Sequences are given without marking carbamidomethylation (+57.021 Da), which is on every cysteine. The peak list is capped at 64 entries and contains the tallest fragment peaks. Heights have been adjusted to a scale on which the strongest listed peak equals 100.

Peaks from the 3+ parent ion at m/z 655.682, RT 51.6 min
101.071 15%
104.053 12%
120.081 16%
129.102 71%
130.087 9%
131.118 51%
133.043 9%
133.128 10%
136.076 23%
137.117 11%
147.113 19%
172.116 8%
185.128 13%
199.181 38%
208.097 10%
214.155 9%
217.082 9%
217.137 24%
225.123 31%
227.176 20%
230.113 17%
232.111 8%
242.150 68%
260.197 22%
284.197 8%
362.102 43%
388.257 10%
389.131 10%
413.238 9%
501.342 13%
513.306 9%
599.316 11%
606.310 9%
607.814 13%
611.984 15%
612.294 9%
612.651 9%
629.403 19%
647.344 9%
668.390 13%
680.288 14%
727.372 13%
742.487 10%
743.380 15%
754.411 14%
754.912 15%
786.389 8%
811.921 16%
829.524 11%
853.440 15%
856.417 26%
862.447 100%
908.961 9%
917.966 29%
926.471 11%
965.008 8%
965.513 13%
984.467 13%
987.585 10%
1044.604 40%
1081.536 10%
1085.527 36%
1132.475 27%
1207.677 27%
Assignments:
862.45,y16 2+
129.10,y1-H2O
242.15,b2
1044.60,y10
225.12,b2-NH3
917.97,y17-NH3 2+
1207.68,y11
136.08,imm(Y)
260.20,y2
629.40,y5
147.11,y1
230.11,internal QT
811.92,y15 2+
101.07,imm(Q)
754.91,y14 2+ isotope
853.44,b16 2+
754.41,y14 2+
501.34,y4
668.39,y12 2+
829.52,y7
926.47,y17 2+
742.49,y6
389.13,internal TDGD
388.26,y3
987.59,y9
217.08,internal TD
214.16,a2
130.09,y1-NH3
Putative peptide: IQTDGDKYGGTSIQLQLK (very high)
PTMs: none | Formula: C85H141N23O30 | Monoisotopic mass: 1964.0215 Da | Share of listed intensity explained: 53% | Protein: Protein DBF4 homolog A (DBF4, Q9UBU7) | Protein positions: 271-288 | Taxon: Homo sapiens | Observed mass: 1964.024 Da

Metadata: Derived from Homo sapiens. Conditions of this sample: extract: whole proteome; method: triplex SILAC (light/medium/heavy), basic reversed-phase fractionation, Q Exactive; silac mix: light DMSO, medium lenalidomide 1 uM, heavy lenalidomide 10 uM; fraction: 06. Cleavage enzyme: trypsin. The spectra were recorded with HCD fragmentation.